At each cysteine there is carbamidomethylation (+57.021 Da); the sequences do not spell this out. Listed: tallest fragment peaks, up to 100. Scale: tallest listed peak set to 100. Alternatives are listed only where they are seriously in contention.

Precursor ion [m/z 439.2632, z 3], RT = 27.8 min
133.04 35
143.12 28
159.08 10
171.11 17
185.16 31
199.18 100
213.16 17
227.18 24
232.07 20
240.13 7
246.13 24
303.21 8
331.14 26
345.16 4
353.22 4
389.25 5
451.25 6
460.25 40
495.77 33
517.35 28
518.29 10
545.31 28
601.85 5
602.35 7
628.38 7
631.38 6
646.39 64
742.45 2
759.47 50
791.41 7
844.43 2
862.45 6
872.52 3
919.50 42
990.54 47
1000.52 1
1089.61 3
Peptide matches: {"IIVACIETLRK": 0.99}
PTMs: only the fixed ones | Theoretical neutral mass: 1314.7693 Da | Error: -1.2 ppm | Cleavages seen: 8 of 10 | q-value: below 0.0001 | Source protein: Cytoskeleton-associated protein 5 (CKAP5, Q14008) | Residues: 140-150 | Precursor neutral mass: 1314.768 Da | Order not shown by the fragments: T8-L9, R10-K11
Ions assigned: a2 199.18 | y5 646.39 | y6 759.47 | y8 990.54 | y7 919.50 | y7 2+ 460.25 | imm C(cam) 133.04 | y8 2+ 495.77 | int(IV-CO) 185.16 | int(VA-CO) 143.12 | y9 2+ 545.31 | y4 517.35 | int(VAC) 331.14 | b2 227.18 | int(AC) 232.07 | int(VA) 171.11 | int(IV) 213.16 | y2 303.21 | y5-H2O 628.38 | y10 2+ iso1 602.35 | y7-H2O 2+ 451.25 | y10 2+ 601.85 | int(ACI) 345.16 | y9 1089.61 | y6-NH3 742.45

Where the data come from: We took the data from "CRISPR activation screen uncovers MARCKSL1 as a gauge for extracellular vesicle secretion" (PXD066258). Derived from Homo sapiens. The study asks how cells balance plasma membrane budding and late endosome fusion in extracellular vesicle release, following up a CRISPRa screen that identified MARCKSL1 as a regulator of CD63 surface display. These runs are gel bands from TurboID proximity biotinylation pull-downs used to find MARCKSL1 interaction partners in human cells. The protease here was trypsin. MS2 fragmentation method: HCD.